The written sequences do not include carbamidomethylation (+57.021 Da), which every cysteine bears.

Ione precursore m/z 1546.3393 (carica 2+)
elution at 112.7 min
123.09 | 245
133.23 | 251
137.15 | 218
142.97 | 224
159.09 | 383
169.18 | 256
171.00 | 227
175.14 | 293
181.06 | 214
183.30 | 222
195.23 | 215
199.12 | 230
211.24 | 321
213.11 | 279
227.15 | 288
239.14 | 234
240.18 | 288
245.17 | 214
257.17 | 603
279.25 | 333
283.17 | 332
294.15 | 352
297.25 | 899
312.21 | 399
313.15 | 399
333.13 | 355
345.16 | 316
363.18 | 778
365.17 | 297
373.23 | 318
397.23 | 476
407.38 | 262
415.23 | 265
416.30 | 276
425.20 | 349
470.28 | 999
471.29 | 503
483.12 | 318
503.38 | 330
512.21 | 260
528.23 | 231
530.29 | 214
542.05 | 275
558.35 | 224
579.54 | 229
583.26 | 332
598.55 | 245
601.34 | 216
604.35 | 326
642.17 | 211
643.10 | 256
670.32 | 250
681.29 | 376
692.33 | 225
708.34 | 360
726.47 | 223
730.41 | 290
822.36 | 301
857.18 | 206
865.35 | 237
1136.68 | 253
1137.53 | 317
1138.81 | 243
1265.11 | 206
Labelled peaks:
mz,ion
159.09,b_2
175.14,y_1
373.23,y_3
397.23,b_4-H2O
415.23,b_4
470.28,y_4
512.21,b_5
583.26,y_5
708.34,b_7-H2O
726.47,b_7
730.41,y_6
822.36,b_8-NH3
1136.68,y_10
Top hit: SAQQPTIIYTLTDEAPLLATYAFLPVVR, 0.90
Molecular formula: C144H227N33O42
Theoretical neutral mass: 3090.6641 Da
Precursor mass error: -0.0 ppm
Bonds covered: 10 of 27
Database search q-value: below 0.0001

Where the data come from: Sampled organism(s): Mycolicibacterium smegmatis. Sample details: material: whole cells; medium: Middlebrook 7H9; time: mid-exponential phase (OD600 0.8); genotype: wild type. Protease: trypsin. Note that the instrument was Orbitrap Fusion. Fragments were measured at unit resolution, so match them within 0.5 m/z.